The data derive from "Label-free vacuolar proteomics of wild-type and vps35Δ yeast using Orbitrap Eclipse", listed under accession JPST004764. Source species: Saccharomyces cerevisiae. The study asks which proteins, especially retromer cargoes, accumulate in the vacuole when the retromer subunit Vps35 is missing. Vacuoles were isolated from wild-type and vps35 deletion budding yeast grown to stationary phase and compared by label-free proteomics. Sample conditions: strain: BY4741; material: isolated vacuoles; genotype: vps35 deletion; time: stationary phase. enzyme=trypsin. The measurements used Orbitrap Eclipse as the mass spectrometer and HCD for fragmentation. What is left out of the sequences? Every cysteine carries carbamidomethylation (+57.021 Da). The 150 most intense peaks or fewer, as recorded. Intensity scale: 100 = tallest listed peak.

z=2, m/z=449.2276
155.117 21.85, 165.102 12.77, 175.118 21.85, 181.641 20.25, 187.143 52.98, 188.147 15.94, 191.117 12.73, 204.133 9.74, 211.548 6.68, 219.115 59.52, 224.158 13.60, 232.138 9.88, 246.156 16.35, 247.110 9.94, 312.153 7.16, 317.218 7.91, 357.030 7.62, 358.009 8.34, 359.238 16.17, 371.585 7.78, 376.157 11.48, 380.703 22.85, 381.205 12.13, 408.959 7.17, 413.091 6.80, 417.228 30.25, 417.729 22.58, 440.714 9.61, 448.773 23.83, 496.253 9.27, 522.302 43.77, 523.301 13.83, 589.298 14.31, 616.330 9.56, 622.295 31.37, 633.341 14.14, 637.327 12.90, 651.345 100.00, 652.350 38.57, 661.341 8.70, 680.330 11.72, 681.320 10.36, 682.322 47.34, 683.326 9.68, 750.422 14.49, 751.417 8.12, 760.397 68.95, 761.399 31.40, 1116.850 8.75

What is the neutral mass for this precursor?
From (m/z − 1.00728) × 2 we get 896.441 Da.

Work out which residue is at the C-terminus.
It is arginine (R).

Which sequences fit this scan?
M(ox)VEYLAR
Match probability: 99%

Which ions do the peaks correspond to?
| m/z | ion |
|---|---|
| 175.118 | y1 |
| 246.156 | y2 |
| 359.238 | y3 |
| 522.302 | y4 |
| 651.345 | y5 |
| 750.422 | y6 |
| 247.110 | b2 |
| 376.157 | b3 |
| 633.341 | y5-H2O |
| 312.153 | b3-CH4SO |
| 219.115 | a2 |
| 417.228 | prec-CH4SO++ |
| 440.714 | prec-NH3++ |
| 417.729 | prec-CH4SO++ iso1 |
| 523.301 | y4 iso1 |
| 652.350 | y5 iso1 |

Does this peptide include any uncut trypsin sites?
No.